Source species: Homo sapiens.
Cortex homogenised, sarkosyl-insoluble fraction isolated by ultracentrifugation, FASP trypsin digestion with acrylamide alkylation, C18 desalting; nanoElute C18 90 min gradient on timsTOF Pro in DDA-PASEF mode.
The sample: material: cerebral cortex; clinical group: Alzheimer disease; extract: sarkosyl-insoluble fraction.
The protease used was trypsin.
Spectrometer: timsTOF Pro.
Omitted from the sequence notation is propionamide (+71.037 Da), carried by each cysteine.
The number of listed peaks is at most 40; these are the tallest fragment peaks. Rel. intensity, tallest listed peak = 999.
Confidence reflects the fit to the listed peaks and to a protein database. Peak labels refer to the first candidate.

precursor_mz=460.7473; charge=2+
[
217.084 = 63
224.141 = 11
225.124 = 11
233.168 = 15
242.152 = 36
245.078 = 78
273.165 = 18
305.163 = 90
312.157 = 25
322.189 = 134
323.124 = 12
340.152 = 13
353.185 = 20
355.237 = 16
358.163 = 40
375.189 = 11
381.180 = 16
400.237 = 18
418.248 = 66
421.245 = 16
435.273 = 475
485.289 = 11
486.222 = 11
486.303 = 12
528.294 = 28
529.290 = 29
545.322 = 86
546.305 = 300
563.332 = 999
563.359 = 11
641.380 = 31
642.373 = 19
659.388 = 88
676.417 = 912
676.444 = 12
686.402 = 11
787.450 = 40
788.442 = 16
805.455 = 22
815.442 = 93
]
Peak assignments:
y2 +FR	322.189
y3 +L	435.273
y4 +Q	563.332
y5 +L	676.417
y6 +E	805.455
b2 +DE	245.078
b3 +L	358.163
b4 +Q	486.222
y2-NH3	305.163
y3-NH3	418.248
y4-H2O	545.322
y4-NH3	546.305
y5-NH3	659.388
y6-H2O	787.450
b3-H2O	340.152
a2	217.084
int LQ	242.152
int LQL	355.237
Top candidate: DELQLFR, probability 99%
PTMs: none; Elemental formula: C41H65N11O13; Error: +4.0 ppm; Explained intensity: 89%; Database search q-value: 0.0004; Protein: Transitional endoplasmic reticulum ATPase (VCP, P55072); Residues: 47-53; Specificity: one end was not made by the enzyme; Residues whose order the peaks leave open: F6-R7